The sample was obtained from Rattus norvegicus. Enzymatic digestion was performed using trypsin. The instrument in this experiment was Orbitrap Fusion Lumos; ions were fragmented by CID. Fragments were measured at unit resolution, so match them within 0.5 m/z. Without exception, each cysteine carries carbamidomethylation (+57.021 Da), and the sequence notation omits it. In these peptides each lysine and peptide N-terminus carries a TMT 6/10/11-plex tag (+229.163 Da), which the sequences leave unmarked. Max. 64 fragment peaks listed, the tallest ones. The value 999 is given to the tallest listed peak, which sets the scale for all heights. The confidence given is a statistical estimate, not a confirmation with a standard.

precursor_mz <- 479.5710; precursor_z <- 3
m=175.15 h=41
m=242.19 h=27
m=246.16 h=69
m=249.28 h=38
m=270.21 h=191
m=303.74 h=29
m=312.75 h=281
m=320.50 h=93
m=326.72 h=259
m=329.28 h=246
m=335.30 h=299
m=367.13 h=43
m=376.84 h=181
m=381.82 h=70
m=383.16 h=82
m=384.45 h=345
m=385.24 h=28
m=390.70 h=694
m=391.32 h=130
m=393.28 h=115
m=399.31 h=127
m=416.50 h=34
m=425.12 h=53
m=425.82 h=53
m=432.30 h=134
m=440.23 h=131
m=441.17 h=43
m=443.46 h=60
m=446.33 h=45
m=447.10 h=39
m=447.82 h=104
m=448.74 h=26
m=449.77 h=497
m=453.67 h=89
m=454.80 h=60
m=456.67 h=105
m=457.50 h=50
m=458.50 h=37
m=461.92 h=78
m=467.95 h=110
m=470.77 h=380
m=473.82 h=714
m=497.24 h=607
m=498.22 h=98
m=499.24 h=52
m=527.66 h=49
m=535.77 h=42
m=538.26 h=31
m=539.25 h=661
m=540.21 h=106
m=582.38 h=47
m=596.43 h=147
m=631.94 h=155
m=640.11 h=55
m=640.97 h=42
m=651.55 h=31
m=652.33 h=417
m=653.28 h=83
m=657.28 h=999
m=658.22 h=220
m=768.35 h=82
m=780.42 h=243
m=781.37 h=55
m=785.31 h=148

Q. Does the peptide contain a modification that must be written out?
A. No, nothing to report.

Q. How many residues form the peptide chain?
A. Residue count: 11.

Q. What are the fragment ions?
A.
175.15: y1
246.16: y2
249.28: y5^2
270.21: b3^2
326.72: b4^2
329.28: y6^2
367.13: b1
383.16: y3
390.70: b5^2
393.28: y7^2
440.23: y4
441.17: y4+i
449.77: y8^2
470.77: b6^2
473.82: precursor-H2O^3
497.24: y5
498.22: y5+i
535.77: y10^2
539.25: b3
540.21: b3+i
596.43: b9^2
631.94: b10^2
652.33: b4
653.28: b4+i
657.28: y6
658.22: y6+i
768.35: y7-NH3
780.42: b5
781.37: b5+i
785.31: y7

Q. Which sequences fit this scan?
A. HGDIQCGGHAR (prob. 0.99)

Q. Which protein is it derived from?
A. Plexin-B2 (Plxnb2, A6K7K6), residues 348 to 358.